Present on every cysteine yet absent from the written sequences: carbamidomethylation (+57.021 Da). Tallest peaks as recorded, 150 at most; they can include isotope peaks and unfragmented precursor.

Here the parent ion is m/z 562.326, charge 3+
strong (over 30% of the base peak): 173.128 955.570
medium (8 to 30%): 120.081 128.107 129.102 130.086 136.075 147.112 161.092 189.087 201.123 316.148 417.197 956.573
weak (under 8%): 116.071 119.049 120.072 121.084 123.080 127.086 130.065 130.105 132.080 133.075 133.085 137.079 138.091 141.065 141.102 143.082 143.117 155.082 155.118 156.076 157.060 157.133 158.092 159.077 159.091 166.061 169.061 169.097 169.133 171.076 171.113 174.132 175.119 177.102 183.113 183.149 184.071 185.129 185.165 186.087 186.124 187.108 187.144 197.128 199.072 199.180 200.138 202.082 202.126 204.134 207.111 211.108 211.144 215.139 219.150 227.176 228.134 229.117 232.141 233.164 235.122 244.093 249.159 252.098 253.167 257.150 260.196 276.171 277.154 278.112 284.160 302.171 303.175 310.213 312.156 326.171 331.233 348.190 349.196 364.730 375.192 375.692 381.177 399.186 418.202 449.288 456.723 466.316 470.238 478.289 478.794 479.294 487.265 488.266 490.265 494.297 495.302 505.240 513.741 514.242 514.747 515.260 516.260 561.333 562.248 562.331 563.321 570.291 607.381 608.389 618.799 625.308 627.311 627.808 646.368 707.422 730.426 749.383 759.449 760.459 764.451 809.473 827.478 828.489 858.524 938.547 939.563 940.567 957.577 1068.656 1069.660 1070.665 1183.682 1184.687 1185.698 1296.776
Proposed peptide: no confident match
Observed mass: 1683.956 Da

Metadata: enzyme=trypsin. MS/MS fragmentation: HCD.